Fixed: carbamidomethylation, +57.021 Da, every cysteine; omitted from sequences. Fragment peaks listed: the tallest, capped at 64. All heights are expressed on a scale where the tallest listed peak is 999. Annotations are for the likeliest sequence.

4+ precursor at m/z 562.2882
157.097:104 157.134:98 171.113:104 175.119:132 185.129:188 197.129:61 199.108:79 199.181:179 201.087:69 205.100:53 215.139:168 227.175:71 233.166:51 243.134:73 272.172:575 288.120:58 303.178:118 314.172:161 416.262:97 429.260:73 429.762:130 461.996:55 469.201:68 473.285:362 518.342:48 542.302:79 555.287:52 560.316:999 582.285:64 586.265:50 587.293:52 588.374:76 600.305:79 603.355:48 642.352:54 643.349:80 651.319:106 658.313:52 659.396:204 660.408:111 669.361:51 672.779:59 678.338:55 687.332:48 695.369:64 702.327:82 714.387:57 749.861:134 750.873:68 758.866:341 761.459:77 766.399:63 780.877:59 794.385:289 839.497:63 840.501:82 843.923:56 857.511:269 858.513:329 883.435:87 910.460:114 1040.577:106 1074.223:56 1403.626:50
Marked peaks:
y1 +R: 175.119
y2 +Q: 303.178
y3 +L: 416.262
y4 +G: 473.285
y5 +S: 560.316
b2 +IA: 185.129
b3 +E: 314.172
b11 2+: 651.319
b14 2+ +ASG: 758.866
b15 2+ +A: 794.385
b16 2+ +V: 843.923
y5-H2O: 542.302
y6-NH3: 642.352
b14-H2O 2+: 749.861
a2: 157.134
internal-LG: 171.113
internal-AE: 201.087
internal-EL-CO: 215.139
internal-EL: 243.134
internal-EAS: 288.120
Sequence: IAELGTMHRYEASGAVSGLQR
ID confidence: secure, 99%
Chemical formula: C95H156N30O31S
Calculated monoisotopic mass: 2245.1273 Da
Precursor mass error: -1.6 ppm
Explained intensity: 46%
Backbone bonds with an ion: 10 of 20
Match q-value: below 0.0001
Precursor neutral mass: 2245.124 Da

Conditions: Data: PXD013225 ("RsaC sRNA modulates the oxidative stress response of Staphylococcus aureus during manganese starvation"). Source species: Staphylococcus aureus. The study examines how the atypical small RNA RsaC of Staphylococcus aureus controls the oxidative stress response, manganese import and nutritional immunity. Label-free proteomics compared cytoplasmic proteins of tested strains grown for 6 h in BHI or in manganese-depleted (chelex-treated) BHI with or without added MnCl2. The sample: material: cytoplasmic proteins; method: label-free nanoLC-MS/MS. Proteolysis was carried out with trypsin.